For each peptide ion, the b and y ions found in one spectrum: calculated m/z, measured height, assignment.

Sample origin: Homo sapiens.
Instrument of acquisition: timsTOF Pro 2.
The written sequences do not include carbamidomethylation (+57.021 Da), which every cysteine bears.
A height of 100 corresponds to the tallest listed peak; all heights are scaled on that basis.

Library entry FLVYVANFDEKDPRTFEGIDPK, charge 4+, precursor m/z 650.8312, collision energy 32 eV
```text
'244.166': 34 <y2>
'261.160': 73 <b2>
'360.228': 22 <b3>
'529.298': 15 <y5>
'580.309': 100 <y10^2+>
'622.360': 17 <b5>
'658.341': 21 <y6>
'701.870': 22 <y12^2+>
'766.391': 33 <y13^2+>
'807.440': 19 <b7>
'823.905': 21 <y14^2+>
'897.439': 12 <y15^2+>
'954.460': 23 <y16^2+>
'989.979': 50 <y17^2+>
'1039.513': 8 <y18^2+>
'1062.558': 4 <y9>
'1121.045': 11 <y19^2+>
'1121.563': 16 <b19^2+>
'1159.611': 25 <y10>
'1227.602': 12 <b21^2+>
'1402.733': 14 <y12>
```

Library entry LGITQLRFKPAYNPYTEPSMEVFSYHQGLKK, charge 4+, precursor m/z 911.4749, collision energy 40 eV
```text
'385.245': 46 <b4>
'529.329': 46 <b9^2+>
'613.374': 54 <b11^2+>
'694.906': 68 <b12^2+>
'710.431': 40 <y6>
'751.928': 55 <b13^2+>
'777.393': 83 <y13^2+>
'800.454': 21 <b14^2+>
'825.919': 100 <y14^2+>
'873.494': 42 <y7>
'881.986': 49 <b15^2+>
'929.557': 44 <b8>
'932.509': 60 <b16^2+>
'960.526': 33 <y8>
'1022.496': 51 <y17^2+>
'1057.652': 32 <b9>
'1071.022': 58 <y18^2+>
'1089.073': 58 <b19^2+>
'1107.595': 5 <y9>
'1219.115': 42 <b21^2+>
'1225.742': 26 <b11>
'1293.620': 26 <y22^2+>
```

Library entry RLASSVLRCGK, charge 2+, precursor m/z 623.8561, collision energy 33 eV
```text
'364.165': 72 <y3>
'515.294': 100 <b5>
'520.266': 44 <y4>
'614.362': 67 <b6>
'633.350': 39 <y5>
'732.419': 75 <y6>
'819.451': 54 <y7>
'883.547': 45 <b8>
'906.483': 50 <y8>
'977.520': 61 <y9>
'1090.604': 65 <y10>
```

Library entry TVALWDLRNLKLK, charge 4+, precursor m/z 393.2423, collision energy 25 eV
```text
'388.292': 94 <y3>
'442.806': 91 <y7^2+>
'500.319': 14 <y8^2+>
'501.376': 45 <y4>
'593.359': 100 <y9^2+>
'884.604': 33 <y7>
'999.631': 65 <y8>
```

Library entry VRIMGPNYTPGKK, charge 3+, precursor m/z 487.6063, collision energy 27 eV
```text
'256.177': 28 <b2>
'275.208': 30 <y2>
'332.229': 9 <y3>
'384.713': 33 <b7^2+>
'429.282': 100 <y4>
'452.748': 63 <y8^2+>
'466.245': 55 <b8^2+>
'500.301': 40 <b4>
'530.330': 77 <y5>
'546.779': 44 <y10^2+>
'557.323': 58 <b5>
'657.853': 23 <b12^2+>
'693.393': 58 <y6>
'768.419': 93 <b7>
'807.436': 55 <y7>
'904.489': 27 <y8>
'931.482': 65 <b8>
'961.510': 25 <y9>
'1032.530': 27 <b9>
```

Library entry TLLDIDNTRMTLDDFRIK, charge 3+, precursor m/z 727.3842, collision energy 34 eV
```text
'215.139': 5 <b2>
'328.223': 8 <b3>
'339.700': 5 <y5^2+>
'416.298': 4 <y3>
'443.250': 12 <b4>
'504.280': 3 <y8^2+>
'521.780': 4 <b9^2+>
'556.334': 4 <b5>
'563.366': 12 <y4>
'569.800': 3 <y9^2+>
'587.300': 3 <b10^2+>
'637.824': 4 <b11^2+>
'647.850': 3 <y10^2+>
'671.361': 3 <b6>
'678.393': 14 <y5>
'694.366': 7 <b12^2+>
'698.374': 5 <y11^2+>
'751.880': 3 <b13^2+>
'755.396': 6 <y12^2+>
'785.404': 3 <b7>
'793.420': 4 <y6>
'809.393': 5 <b14^2+>
'812.909': 20 <y13^2+>
'869.451': 21 <y14^2+>
'886.452': 1 <b8>
'906.504': 4 <y7>
'926.965': 62 <y15^2+>
'960.978': 4 <b16^2+>
'983.507': 100 <y16^2+>
'1007.552': 1 <y8>
'1017.520': 2 <b17^2+>
'1040.049': 5 <y17^2+>
'1042.553': 1 <b9>
'1138.593': 1 <y9>
'1173.593': 3 <b10>
'1274.641': 1 <b11>
'1502.752': 2 <b13>
```

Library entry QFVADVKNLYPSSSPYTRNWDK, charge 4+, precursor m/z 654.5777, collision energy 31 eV
```text
'276.134': 21 <b2>
'375.203': 21 <b3>
'394.719': 24 <b7^2+>
'446.240': 18 <b4>
'508.282': 33 <b9^2+>
'540.267': 26 <y8^2+>
'561.267': 16 <b5>
'583.783': 20 <y9^2+>
'589.814': 46 <b10^2+>
'627.299': 32 <y10^2+>
'638.340': 13 <b11^2+>
'670.815': 20 <y11^2+>
'719.341': 100 <y12^2+>
'800.873': 19 <y13^2+>
'857.415': 21 <y14^2+>
'914.437': 23 <y15^2+>
'982.474': 19 <y7>
'1015.557': 12 <b9>
'1079.527': 17 <y8>
```

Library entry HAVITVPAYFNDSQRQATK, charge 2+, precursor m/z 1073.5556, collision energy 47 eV
```text
'308.172': 69 <b3>
'421.256': 20 <b4>
'522.303': 49 <b5>
'603.357': 41 <y5>
'621.372': 100 <b6>
'818.448': 41 <y7>
'1525.739': 14 <y13>
```

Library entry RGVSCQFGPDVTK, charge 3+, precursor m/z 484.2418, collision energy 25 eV
```text
'248.160': 12 <y2>
'280.158': 57 <y5^2+>
'308.669': 63 <y6^2+>
'313.198': 37 <b3>
'347.229': 37 <y3>
'382.203': 67 <y7^2+>
'400.230': 45 <b4>
'418.198': 50 <b7^2+>
'446.708': 42 <b8^2+>
'462.256': 40 <y4>
'559.309': 48 <y5>
'560.261': 82 <b5>
'616.330': 90 <y6>
'688.320': 34 <b6>
'763.398': 100 <y7>
'835.388': 8 <b7>
'891.457': 33 <y8>
```

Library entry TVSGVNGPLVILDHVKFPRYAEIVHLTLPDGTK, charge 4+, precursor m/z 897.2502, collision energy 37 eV
```text
'201.123': 100 <b2>
'305.182': 43 <y3>
'444.245': 69 <b5>
'517.262': 82 <y5>
'558.288': 74 <b6>
'615.310': 100 <b7>
'712.362': 88 <b8>
'751.422': 74 <b15^2+>
'815.470': 61 <b16^2+>
'844.477': 78 <y8>
'905.497': 64 <y16^2+>
'981.536': 42 <y9>
'1037.599': 41 <b11>
'1080.605': 67 <y10>
'1197.152': 57 <b22^2+>
'1218.655': 57 <y21^2+>
'1303.229': 7 <b24^2+>
```

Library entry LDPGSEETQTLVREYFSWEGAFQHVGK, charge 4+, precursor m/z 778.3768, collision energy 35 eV
```text
'204.134': 8 <y2>
'229.118': 27 <b2>
'303.203': 14 <y3>
'326.171': 9 <b3>
'358.198': 18 <y6^2+>
'383.193': 10 <b4>
'393.716': 30 <y7^2+>
'422.227': 17 <y8^2+>
'440.262': 22 <y4>
'470.225': 13 <b5>
'486.749': 28 <y9^2+>
'568.320': 20 <y5>
'579.788': 49 <y10^2+>
'599.267': 15 <b6>
'623.304': 21 <y11^2+>
'696.838': 9 <y12^2+>
'713.862': 8 <b13^2+>
'715.389': 53 <y6>
'728.310': 7 <b7>
'778.370': 6 <y13^2+>
'778.384': 13 <b14^2+>
'786.426': 20 <y7>
'829.357': 10 <b8>
'842.891': 9 <y14^2+>
'843.447': 100 <y8>
'859.915': 7 <b15^2+>
'920.942': 28 <y15^2+>
'933.449': 11 <b16^2+>
'957.416': 4 <b9>
'970.476': 7 <y16^2+>
'972.490': 52 <y9>
'976.965': 9 <b17^2+>
'1027.018': 10 <y17^2+>
'1058.464': 2 <b10>
'1070.005': 10 <b18^2+>
'1077.542': 13 <y18^2+>
'1141.571': 17 <y19^2+>
'1158.569': 22 <y10>
'1163.037': 7 <b20^2+>
'1192.095': 13 <y20^2+>
'1198.556': 11 <b21^2+>
'1245.601': 2 <y11>
'1256.616': 13 <y21^2+>
'1364.654': 8 <y23^2+>
'1392.670': 9 <y12>
'1393.164': 12 <y24^2+>
'1426.717': 7 <b13>
'1441.691': 5 <y25^2+>
```

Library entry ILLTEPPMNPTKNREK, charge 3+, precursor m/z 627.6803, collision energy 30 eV
```text
'227.175': 25 <b2>
'340.259': 15 <b3>
'441.307': 24 <b4>
'493.773': 38 <y8^2+>
'570.350': 18 <b5>
'607.819': 21 <y10^2+>
'656.346': 100 <y11^2+>
'667.403': 30 <b6>
'668.371': 24 <b12^2+>
'674.394': 25 <y5>
'720.867': 22 <y12^2+>
'771.391': 37 <y13^2+>
'827.933': 48 <y14^2+>
'872.495': 21 <y7>
'884.475': 23 <y15^2+>
'986.538': 13 <y8>
'1117.578': 17 <y9>
'1311.684': 22 <y11>
```

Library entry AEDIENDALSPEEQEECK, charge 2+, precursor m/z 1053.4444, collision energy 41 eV
```text
'307.143': 100 <y2>
'436.186': 65 <y3>
'558.241': 54 <b5>
'858.348': 86 <b8>
'951.372': 79 <y7>
'971.432': 58 <b9>
'1048.425': 47 <y8>
'1058.464': 23 <b10>
'1135.457': 56 <y9>
'1248.541': 61 <y10>
'1319.578': 22 <y11>
'1548.648': 76 <y13>
```

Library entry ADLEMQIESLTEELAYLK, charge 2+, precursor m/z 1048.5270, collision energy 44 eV
```text
'260.197': 35 <y2>
'300.155': 26 <b3>
'423.260': 49 <y3>
'429.198': 39 <b4>
'494.297': 30 <y4>
'560.238': 66 <b5>
'607.381': 34 <y5>
'688.297': 100 <b6>
'736.424': 26 <y6>
'801.381': 10 <b7>
'865.467': 36 <y7>
'930.424': 50 <b8>
'966.514': 46 <y8>
'1017.456': 22 <b9>
'1079.598': 50 <y9>
'1130.540': 33 <b10>
'1166.630': 39 <y10>
'1231.588': 19 <b11>
'1295.673': 29 <y11>
'1408.757': 42 <y12>
'1489.673': 22 <b13>
'1536.816': 16 <y13>
'1673.794': 26 <b15>
```